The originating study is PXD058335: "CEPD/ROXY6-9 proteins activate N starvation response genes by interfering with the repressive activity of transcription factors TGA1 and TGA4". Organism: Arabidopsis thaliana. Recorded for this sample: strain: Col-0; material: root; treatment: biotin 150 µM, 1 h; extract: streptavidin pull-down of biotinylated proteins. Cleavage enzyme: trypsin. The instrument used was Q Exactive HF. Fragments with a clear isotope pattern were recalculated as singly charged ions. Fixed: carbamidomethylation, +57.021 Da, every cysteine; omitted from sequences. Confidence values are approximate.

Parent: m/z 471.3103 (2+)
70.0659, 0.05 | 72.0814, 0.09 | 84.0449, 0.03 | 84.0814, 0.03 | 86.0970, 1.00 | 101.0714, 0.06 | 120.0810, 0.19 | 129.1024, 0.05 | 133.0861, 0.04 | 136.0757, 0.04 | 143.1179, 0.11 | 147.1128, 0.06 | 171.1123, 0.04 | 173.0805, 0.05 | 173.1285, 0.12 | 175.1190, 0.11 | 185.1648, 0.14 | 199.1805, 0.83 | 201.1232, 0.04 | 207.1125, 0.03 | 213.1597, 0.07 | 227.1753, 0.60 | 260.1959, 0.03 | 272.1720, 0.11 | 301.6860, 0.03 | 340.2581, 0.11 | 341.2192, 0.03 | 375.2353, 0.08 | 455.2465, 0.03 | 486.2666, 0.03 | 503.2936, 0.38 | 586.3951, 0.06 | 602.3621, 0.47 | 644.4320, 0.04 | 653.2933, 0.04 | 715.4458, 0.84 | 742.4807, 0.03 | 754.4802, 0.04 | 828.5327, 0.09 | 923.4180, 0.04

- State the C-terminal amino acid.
  It is arginine (R).

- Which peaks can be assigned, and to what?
  y1 +R 175.12, y3 +SL 375.24, y4 +Q 503.29, y5 +V 602.36, y5++ 301.69, y6 +L 715.45, y7 +L 828.53, b2 +LL 227.18, b3 +L 340.26, y4-NH3 486.27, a2 199.18, int(SL-CO) 173.13, int(LV-CO) 185.16, int(SL) 201.12, int(LV) 213.16, int(LVQ) 341.22, V immonium 72.08, Q-NH3 immonium 84.04, L/I immonium 86.10, Q immonium 101.07

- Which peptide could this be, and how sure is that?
  LLLVQSLR
ID confidence: 99%
Other possibilities: nothing close

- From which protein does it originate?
  Calcium-transporting ATPase 8, plasma membrane-type (ACA8, Q9LF79), residues 767 to 774; it is shared, with other genes numbering 3.

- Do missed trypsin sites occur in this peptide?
  No site was missed.

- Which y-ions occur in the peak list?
  y1, y3, y4, y5, y6 and y7.

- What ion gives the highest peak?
  The ion L/I immonium accounts for m/z 86.0970: the immonium ion of leucine or isoleucine.